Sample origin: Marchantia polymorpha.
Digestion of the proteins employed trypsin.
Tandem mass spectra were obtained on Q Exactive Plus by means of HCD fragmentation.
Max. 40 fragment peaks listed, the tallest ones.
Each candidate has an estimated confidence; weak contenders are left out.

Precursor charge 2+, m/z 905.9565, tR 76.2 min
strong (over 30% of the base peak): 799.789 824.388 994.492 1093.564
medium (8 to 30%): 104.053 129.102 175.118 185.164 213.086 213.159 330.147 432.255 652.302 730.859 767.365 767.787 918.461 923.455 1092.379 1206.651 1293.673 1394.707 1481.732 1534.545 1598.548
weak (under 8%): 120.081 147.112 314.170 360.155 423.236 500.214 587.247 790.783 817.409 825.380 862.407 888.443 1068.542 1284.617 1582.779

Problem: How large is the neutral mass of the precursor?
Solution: It is 1809.898 Da, since (m/z − 1.00728) × 2 gives that value.

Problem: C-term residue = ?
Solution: Arginine (R).

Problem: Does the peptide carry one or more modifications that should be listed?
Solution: Modifications to report: none.

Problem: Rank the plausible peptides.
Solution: MPTSTSLVAVGYGDGTVR
Posterior probability: 0.99

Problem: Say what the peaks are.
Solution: 104.053 (imm(M)), 175.118 (y1), 185.164 (int LV-CO), 213.159 (int LV), 330.147 (b3), 432.255 (y4), 500.214 (b5-H2O), 587.247 (b6-H2O), 767.365 (y7), 817.409 (b8), 824.388 (y8), 888.443 (b9), 923.455 (y9), 994.492 (y10), 1093.564 (y11), 1206.651 (y12), 1293.673 (y13)

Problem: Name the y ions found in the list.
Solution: y1, y4, y7, y8, y9, y10, y11, y12 and y13.

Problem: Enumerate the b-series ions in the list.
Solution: b3, b8 and b9.

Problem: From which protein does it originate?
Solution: Small-subunit processome Utp12 domain-containing protein (AXG93_786s1060, A0A176WHU0), residues 74 to 91.